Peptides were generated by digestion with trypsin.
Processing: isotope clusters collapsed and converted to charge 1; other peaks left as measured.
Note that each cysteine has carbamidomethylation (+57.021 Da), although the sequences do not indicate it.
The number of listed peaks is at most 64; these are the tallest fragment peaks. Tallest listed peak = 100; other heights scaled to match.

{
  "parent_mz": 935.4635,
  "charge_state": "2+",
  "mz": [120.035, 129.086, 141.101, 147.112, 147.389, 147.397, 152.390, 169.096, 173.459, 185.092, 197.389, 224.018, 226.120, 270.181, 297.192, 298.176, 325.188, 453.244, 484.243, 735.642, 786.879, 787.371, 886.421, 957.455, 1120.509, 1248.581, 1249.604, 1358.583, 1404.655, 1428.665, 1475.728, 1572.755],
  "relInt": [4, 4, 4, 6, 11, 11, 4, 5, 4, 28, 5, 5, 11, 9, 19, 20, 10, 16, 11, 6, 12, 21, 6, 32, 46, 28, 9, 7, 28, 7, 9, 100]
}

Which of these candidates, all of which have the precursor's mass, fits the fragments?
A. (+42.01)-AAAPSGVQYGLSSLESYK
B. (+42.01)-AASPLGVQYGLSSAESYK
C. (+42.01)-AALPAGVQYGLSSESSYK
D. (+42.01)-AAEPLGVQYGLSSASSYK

Final answer: C, (+42.01)-AALPAGVQYGLSSESSYK. Matched b and y fragment ions: 2 for A, 2 for B, 11 for C and 3 for D.

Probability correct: 99%
Peak identities: 141.101 [int. PA-CO]; 147.112 [y1]; 169.096 [int. PA]; 185.092 [b2]; 226.120 [int. PAG]; 270.181 [a3]; 298.176 [b3]; 325.188 [int. PAGV]; 453.244 [int. PAGVQ]; 484.243 [y4]; 786.879 [y15 2+]; 957.455 [y9]; 1120.509 [y10]; 1248.581 [y11]; 1404.655 [y13]; 1475.728 [y14]; 1572.755 [y15]